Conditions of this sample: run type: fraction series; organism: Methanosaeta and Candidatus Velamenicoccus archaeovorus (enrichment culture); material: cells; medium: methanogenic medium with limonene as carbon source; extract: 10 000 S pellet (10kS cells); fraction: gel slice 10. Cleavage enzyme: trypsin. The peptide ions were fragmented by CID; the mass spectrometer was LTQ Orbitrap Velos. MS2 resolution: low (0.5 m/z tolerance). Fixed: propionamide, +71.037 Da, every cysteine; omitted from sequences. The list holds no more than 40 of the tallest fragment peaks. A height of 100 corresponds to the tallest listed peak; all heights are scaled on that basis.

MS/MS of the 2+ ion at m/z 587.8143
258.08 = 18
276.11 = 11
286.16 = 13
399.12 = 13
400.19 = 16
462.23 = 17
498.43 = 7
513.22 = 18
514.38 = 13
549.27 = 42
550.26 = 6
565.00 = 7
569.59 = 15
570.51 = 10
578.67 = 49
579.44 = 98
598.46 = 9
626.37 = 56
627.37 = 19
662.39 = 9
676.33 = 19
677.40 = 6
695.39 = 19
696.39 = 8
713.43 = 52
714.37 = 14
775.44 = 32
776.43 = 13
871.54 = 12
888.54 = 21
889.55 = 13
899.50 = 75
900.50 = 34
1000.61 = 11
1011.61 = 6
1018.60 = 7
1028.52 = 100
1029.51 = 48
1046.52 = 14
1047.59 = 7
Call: RNELLSWEK, confident
Mods: none
Precursor mass error: -0.1 ppm
Explained intensity: 70%
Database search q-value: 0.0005
Observed mass: 1173.614 Da
Residues whose order the peaks leave open: N2-E3
Ion assignments:
| m/z | ion |
|---|---|
| 258.08 | y2-18 |
| 276.11 | y2 |
| 400.19 | b3 |
| 462.23 | y3 |
| 513.22 | b4 |
| 549.27 | y4 |
| 550.26 | y4 M+1 |
| 578.67 | prec-18^2+ |
| 626.37 | b5 |
| 627.37 | b5 M+1 |
| 662.39 | y5 |
| 695.39 | b6-18 |
| 713.43 | b6 |
| 714.37 | b6 M+1 |
| 775.44 | y6 |
| 776.43 | y6 M+1 |
| 899.50 | b7 |
| 900.50 | b7 M+1 |
| 1000.61 | y8-18 or a8 |
| 1011.61 | b8-17 |
| 1018.60 | y8 |
| 1028.52 | b8 |
| 1029.51 | b8 M+1 |